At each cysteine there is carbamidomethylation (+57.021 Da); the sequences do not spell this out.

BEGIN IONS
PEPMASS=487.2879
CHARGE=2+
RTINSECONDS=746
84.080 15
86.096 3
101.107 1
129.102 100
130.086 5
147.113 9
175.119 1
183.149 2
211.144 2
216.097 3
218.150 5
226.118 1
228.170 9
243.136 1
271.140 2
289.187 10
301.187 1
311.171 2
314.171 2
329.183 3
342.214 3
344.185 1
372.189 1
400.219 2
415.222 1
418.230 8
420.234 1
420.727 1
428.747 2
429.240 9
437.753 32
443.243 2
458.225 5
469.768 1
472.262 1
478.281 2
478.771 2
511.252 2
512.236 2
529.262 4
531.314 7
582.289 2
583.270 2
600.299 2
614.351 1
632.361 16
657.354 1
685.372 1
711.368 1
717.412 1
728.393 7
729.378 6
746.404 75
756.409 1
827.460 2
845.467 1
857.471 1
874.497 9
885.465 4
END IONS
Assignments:
- y1+, 147.113
- y2+, 218.150
- y3+, 289.187
- y4+, 418.230
- y5+, 531.314
- y6+, 632.361
- y7+, 746.404
- y8+, 874.497
- y8++, 437.753
- b2+, 228.170
- b3+, 342.214
- b8+, 827.460
- y1-H2O+, 129.102
- y1-NH3+, 130.086
- y4-H2O+, 400.219
- y6-H2O+, 614.351
- y7-H2O+, 728.393
- y7-NH3+, 729.378
- y8-NH3+, 857.471
- y8-H2O++, 428.747
- y8-NH3++, 429.240
- b2-NH3+, 211.144
- p-H2O++, 478.281
- p-NH3++, 478.771
- int. NT, 216.097
- int. LE, 243.136
- int. NTL-H2O, 311.171
- int. LEA, 314.171
- int. NTL, 329.183
- int. TLEA, 415.222
- int. NTLE, 458.225
- Imm-K-NH3, 84.080
- Imm-L/I, 86.096
- Imm-K, 101.107
Top candidate: VKNTLEAAK
Chance of being right: 99%
Modifications: none
Formula: C42H76N12O14
Protein: Formin FRM1 (FRM1, S8F5G6)
Residues: 4884-4892
Taxon: Toxoplasma gondii
Order taken from the database: none

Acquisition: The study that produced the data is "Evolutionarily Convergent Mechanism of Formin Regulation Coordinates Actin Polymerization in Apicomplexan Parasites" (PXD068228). The material is from Toxoplasma gondii ME49. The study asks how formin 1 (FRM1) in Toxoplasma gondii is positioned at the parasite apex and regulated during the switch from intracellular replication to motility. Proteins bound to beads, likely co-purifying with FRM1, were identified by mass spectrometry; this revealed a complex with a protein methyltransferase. The sample: strain: ME49; extract: in-gel tryptic digest. Proteins were cut into peptides with trypsin. MS used: Orbitrap Eclipse.